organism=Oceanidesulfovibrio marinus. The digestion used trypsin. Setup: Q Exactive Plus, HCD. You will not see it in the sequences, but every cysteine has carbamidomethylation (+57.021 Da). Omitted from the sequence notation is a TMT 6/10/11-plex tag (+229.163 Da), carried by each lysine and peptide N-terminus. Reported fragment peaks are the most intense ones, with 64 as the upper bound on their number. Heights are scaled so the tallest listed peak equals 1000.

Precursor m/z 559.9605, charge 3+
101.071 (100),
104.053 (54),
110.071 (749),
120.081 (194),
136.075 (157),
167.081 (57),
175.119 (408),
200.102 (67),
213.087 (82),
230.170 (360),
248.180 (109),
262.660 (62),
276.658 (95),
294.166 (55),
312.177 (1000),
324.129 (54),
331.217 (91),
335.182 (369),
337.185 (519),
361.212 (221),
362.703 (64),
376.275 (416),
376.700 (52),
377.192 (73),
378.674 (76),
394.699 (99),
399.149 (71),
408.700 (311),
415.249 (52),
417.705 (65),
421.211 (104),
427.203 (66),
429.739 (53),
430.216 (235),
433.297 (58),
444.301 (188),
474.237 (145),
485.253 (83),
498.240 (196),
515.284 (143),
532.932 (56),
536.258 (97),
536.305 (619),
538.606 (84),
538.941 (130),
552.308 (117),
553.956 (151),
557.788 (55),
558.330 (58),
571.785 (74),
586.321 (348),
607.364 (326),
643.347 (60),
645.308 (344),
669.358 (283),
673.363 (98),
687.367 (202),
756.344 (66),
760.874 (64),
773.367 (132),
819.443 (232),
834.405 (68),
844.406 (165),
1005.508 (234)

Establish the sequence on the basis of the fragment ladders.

Precursor (3+) at m/z 559.9605: neutral mass 1676.860 Da.

y series, reading in from the C-terminus, initial value water plus a proton (19.018):
y1 376.275: +357.257 = K(+229.16)
y2 536.305: +160.030 = C(+57.02)
y3 673.363: +137.058 = H
What is left from the last y ion to MH+: 1004.50 = a gap that this step does not resolve

Take a proton (1.007) as the start and read the b series from the N-terminus:
b1 331.217: +330.210 = T with the terminal +229.16
b2 444.301: +113.084 = L/I
b3 607.364: +163.063 = Y
b5 819.443: +212.079 = a mass that would fit D + P
b? 1005.508: +186.065 = a mass that would fit W, or A + D, or E + G
Subtract the last b ion from the whole peptide (MH+, less water): 654.35 = a gap that this step does not resolve

So far the sequence reads TLY{212.079}{186.065}HCK, with masses in place of the unread parts. Each L may be isoleucine.

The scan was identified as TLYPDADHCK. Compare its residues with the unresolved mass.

- PD: calculated 212.080, observed 212.079
- AD: calculated 186.064, observed 186.065
The peptide's calculated mass is 1676.860 Da.

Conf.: confident, 99%
Annotation:
mz,ion
376.28,y1 +K
536.31,y2 +C
673.36,y3 +H
337.19,y3^2
394.70,y4^2 +D
430.22,y5^2 +A
536.26,y7^2 +PD
331.22,b1 +T
444.30,b2 +L
607.36,b3 +Y
819.44,b5 +PD
1005.51,b7 +AD
571.79,b8^2 +H
421.21,y5-18^2
553.96,precursor-18^3
324.13,internal ADH
399.15,internal PDAD
110.07,Imm-H
136.08,Imm-Y
230.17,tag ion
Likely also present: MPGATM(ox)AQFADHR/3 at m/z 559.94, with y1 175.12, y2 312.18, y3 427.20, y4 498.24, b3 515.28, b4 586.32, y5 645.31, b5 687.37, y6 773.37, b6 834.41, y7 844.41